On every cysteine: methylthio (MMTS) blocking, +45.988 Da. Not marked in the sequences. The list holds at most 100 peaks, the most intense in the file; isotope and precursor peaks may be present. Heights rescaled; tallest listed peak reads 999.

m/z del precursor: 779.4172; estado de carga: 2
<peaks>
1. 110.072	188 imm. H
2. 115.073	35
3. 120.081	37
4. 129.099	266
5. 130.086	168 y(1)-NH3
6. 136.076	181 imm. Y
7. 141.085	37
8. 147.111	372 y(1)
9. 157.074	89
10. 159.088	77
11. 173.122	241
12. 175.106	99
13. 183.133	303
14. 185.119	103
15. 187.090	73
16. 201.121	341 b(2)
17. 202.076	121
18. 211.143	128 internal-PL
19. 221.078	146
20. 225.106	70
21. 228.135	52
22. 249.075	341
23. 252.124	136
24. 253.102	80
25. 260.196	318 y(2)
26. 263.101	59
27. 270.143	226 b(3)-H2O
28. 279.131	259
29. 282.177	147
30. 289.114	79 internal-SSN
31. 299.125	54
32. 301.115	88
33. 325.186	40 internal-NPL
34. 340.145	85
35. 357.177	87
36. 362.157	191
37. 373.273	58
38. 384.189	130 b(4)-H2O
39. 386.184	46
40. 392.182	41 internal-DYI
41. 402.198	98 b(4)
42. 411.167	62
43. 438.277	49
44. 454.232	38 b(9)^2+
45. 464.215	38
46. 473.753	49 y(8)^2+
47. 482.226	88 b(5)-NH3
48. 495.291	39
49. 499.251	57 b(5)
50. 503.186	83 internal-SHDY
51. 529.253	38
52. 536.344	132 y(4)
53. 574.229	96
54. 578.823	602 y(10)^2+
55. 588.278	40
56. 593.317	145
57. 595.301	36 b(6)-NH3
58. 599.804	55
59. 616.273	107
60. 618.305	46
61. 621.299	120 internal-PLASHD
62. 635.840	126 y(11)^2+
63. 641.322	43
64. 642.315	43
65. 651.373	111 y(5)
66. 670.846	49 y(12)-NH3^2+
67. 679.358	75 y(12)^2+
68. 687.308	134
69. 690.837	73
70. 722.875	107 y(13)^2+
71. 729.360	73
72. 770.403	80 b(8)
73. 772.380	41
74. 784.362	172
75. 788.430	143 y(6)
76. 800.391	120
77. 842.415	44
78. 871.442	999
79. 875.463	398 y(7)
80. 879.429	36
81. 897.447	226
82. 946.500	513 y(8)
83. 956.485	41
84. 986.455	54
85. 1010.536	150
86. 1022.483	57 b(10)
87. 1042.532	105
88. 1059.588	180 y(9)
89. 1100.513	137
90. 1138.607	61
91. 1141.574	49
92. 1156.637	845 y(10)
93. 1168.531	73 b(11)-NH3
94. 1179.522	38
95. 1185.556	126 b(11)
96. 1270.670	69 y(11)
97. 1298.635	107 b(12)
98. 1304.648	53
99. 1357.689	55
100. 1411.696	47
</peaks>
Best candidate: LSSNPLASHDYILK (99%)
Modified residues: none
Monoisotopic mass: 1556.8199 Da
Explained intensity: 49%
Cleavages seen: 13 of 13
Protein: Endoplasmic reticulum-Golgi intermediate compartment protein (ERGIC1, A0A8V0Y0C2)
Residues: 185-198
Taxon: Gallus gallus
Measured neutral mass: 1556.820 Da

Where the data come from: The sample was obtained from Gallus gallus. Experimental condition: strain: specific-pathogen-free White Leghorn; material: spleen; time: 4 days post-infection. Digestion: trypsin. Acquisition instrument: Q Exactive.